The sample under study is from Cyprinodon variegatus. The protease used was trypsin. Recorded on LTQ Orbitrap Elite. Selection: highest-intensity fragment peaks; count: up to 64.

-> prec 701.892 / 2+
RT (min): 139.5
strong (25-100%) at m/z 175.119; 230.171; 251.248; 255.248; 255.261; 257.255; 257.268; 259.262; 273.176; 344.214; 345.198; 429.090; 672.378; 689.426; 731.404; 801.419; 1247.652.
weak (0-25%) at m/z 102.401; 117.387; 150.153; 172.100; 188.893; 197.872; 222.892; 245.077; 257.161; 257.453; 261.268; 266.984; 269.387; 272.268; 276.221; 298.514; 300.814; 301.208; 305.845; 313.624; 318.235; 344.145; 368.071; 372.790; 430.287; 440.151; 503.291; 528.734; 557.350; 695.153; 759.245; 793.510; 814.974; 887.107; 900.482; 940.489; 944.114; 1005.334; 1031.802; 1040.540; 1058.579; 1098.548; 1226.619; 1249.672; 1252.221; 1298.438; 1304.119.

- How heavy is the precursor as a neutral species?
  Computed: 1401.769 Da. Method: (m/z − 1.00728) × 2.

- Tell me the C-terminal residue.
  R, that is, arginine.

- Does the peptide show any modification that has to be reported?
  Yes. To be listed: a TMT 6/10/11-plex tag on the N-terminus.

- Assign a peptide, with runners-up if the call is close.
  (tmt)-DLVDEVASAVR
Match confidence: 99%

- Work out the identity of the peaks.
  * 175.119 = y1
* 230.171 = tag ion
* 257.161 = y2-NH3
* 344.145 = VDE internal
* 345.198 = b1
* 430.287 = a2
* 503.291 = y5
* 557.350 = b3
* 672.378 = b4
* 731.404 = y7
* 801.419 = b5
* 900.482 = b6
* 1040.540 = b8-H2O
* 1058.579 = y10

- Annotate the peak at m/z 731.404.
  Peak m/z 731.404 -> y7: the last 7 residues (EVASAVR), charge 1+.

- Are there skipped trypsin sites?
  It has none.

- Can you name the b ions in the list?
  b1, b3, b4, b5 and b6.

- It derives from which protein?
  alpha-L-fucosidase (A0A3Q2CRW9), residues 151 to 161.